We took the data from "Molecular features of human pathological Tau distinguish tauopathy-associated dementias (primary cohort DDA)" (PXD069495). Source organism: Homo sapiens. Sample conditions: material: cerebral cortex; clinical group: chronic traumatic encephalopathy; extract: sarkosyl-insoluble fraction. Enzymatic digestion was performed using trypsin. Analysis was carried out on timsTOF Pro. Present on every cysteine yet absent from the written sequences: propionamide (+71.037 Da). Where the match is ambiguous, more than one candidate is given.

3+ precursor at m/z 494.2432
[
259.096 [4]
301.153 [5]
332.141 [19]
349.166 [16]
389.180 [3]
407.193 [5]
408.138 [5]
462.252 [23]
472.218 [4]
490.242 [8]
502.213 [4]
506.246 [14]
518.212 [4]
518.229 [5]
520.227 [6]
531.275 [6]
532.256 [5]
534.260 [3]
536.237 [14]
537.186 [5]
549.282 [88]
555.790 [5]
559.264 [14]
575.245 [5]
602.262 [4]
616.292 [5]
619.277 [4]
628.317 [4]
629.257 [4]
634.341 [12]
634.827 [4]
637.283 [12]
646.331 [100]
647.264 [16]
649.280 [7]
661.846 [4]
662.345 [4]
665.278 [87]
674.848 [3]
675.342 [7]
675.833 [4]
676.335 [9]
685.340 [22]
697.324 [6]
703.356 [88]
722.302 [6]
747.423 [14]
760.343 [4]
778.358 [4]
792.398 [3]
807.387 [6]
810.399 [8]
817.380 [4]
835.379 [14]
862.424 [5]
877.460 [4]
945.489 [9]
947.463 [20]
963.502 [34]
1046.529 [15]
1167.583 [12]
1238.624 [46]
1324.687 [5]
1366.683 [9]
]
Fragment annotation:
349.166 y2 +CR
462.252 y3 +I
549.282 y4 +S
646.331 y5 +P
703.356 y6 +G
945.489 y8 +EI
407.193 b3 +KDY
536.237 b4 +E
665.278 b5 +E
778.358 b6 +I
835.379 b7 +G
332.141 y2-NH3
531.275 y4-H2O
532.256 y4-NH3
628.317 y5-H2O
685.340 y6-H2O
389.180 b3-H2O
518.229 b4-H2O
647.264 b5-H2O
760.343 b6-H2O
817.380 b7-H2O
637.283 a5
807.387 a7
408.138 int DYE
537.186 int DYEE
Peptide matches:
1. KDYEEIGPSICR | near certain
Modifications: only the fixed ones
Mass error: +3.4 ppm
Share of listed intensity explained: 63%
Backbone bonds with an ion: 8 of 11
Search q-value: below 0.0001
Source protein: Actin-related protein 3 (ACTR3, P61158)
Protein positions: 398-409
Protein's organism: Homo sapiens
Residues whose order the peaks leave open: K1-Y3, C11-R12